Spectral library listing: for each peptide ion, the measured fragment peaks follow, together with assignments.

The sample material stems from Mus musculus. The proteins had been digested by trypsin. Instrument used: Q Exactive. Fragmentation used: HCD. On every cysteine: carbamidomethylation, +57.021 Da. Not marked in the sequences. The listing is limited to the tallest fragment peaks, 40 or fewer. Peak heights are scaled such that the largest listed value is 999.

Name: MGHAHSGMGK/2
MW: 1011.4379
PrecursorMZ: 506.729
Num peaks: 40
84.081 867 immonium K-NH3
86.097 183
92.165 190
101.108 124 immonium K
104.053 491 immonium M
110.072 957 immonium H
112.087 118
116.082 203
120.081 224
128.082 199
129.103 999 y1-H2O
130.087 301 y1-NH3
147.113 847 y1
158.093 122
175.119 508
186.124 200 y2-H2O
195.089 119 int. GH
201.124 142
204.135 586 y2
209.105 135 int. HA
229.119 128
230.115 149
234.146 159
276.133 288
326.128 501 b3
392.200 136 y4
397.166 118 b4
412.695 597 y8^2
417.201 176
441.207 518 y9^2
472.236 150
479.227 277 y5
488.264 118
489.266 129
490.242 178
497.726 179 precursor-H2O^2
616.287 329 y6
687.327 395 y7
809.326 127 b8
866.351 118 b9
Chance of being right: 99%

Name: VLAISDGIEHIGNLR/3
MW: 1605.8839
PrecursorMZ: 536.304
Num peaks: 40
120.081 129
136.076 139
143.118 73
157.134 390 int. LA-CO
173.128 77 int. IS-CO
175.119 148 y1
185.129 226 int. LA
185.165 999 a2
189.087 170
201.124 63 int. IS
213.160 618 b2
217.082 259
249.161 88
260.088 91 int. SDG
284.197 218 b3
299.062 120
355.208 77 y6^2
402.250 100 y3
419.732 67 y7^2
444.211 64
459.268 370 y4
504.784 259 y9^2
515.332 93
562.297 125 y10^2
572.352 204 y5
605.813 650 y11^2
628.414 109
662.356 295 y12^2
688.867 62 y13-H2O^2
697.874 563 y13^2
709.411 257 y6
735.404 68
743.444 262
754.417 89 y14^2
838.454 335 y7
856.530 177
951.543 59 y8
1008.561 126 y9
1123.591 70 y10
1210.618 250 y11
Chance of being right: 99%

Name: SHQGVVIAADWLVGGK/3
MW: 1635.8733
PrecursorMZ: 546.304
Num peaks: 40
120.081 311
129.103 259 y1-H2O
136.076 200
143.118 532
147.113 183 y1
159.092 404 immonium W
171.113 250
173.129 121
175.119 155
185.165 455 int. VI-CO
201.124 176
204.134 130 y2
213.160 273 int. VI
217.082 142
225.098 256 b2
261.156 623 y3
360.224 490 y4
361.222 195
373.151 128 int. ADW
410.180 129 b4
415.196 115 int. DWL
473.308 264 y5
490.554 116
509.248 662 b5
608.317 999 b6
629.259 124
647.390 170
659.391 199 y6
678.797 298
704.321 127
713.327 155
721.403 304 b7
735.335 489
774.424 323 y7
775.417 187
792.437 155 b8
845.456 451 y8
846.449 219 b9-NH3
916.490 504 y9
978.513 107 b10
Chance of being right: 99%

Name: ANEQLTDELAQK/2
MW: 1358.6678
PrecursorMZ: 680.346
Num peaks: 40
101.071 184 immonium Q
102.055 120 immonium E
110.072 206
129.103 359 y1-H2O
130.087 161 y1-NH3
136.076 115
141.066 130
147.113 344 y1
158.093 155 a2
173.129 364
175.120 220
186.087 649 b2
199.181 148
201.124 323
226.120 170
228.135 117
240.099 123 int. EQ-H2O
244.093 165 int. NE
258.109 165 int. EQ
258.145 122 y2-NH3
275.173 149 y2
298.104 203 b3-NH3
315.129 288 b3
346.210 216 y3
459.291 146 y4
578.779 121
587.291 999
628.333 124
652.351 170
671.834 139 precursor-NH3^2
703.361 267 y6
706.343 153
804.410 595 y7
917.498 450 y8
918.490 197
948.454 181
973.411 169
1044.455 226
1045.543 156 y9
1157.542 132
Chance of being right: 99%

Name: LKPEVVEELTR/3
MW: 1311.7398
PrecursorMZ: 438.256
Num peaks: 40
102.055 187 immonium E
120.081 829
129.102 722
133.043 120
143.118 999
147.113 93
159.092 100
171.113 280
175.119 248 y1
183.150 99
200.140 155
201.124 92
219.117 87
227.103 237
233.165 694
242.186 87 b2
258.160 110 y2-H2O
261.160 139
275.208 144
276.102 302
276.167 199 y2
307.671 448
326.171 247 int. PEV
339.240 78 b3
389.251 186 y3
429.749 79
476.259 230
482.262 164
513.749 94
518.294 355 y4
567.350 99 b5
591.288 130
606.313 125
614.335 174
629.326 122 y5-H2O
647.338 478 y5
650.361 119
719.397 111
746.406 89 y6
879.428 168
Chance of being right: 99%

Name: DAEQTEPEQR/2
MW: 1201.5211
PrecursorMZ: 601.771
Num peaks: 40
84.045 141 immonium E-H2O
101.071 174 immonium Q
102.055 234 immonium E
131.082 75
141.066 88
156.077 155
159.077 708 a2
175.120 186 y1
185.092 71
187.072 681 b2
212.104 75
213.087 91
218.150 67
228.098 69
240.099 174 int. EQ-H2O
244.165 68
253.130 296
258.109 142 int. EQ
262.151 304
265.140 66
276.102 77
276.168 186
301.188 74
303.178 224 y2
316.114 219 b3
333.141 92
340.162 93
341.148 101
361.137 65
422.215 384
435.209 101 y7-H2O^2
529.275 999 y4
545.222 73 b5
658.317 251 y5
746.370 181
759.364 565 y6
843.423 335
870.399 98 y7-NH3
887.424 243 y7
943.412 192
Chance of being right: 99%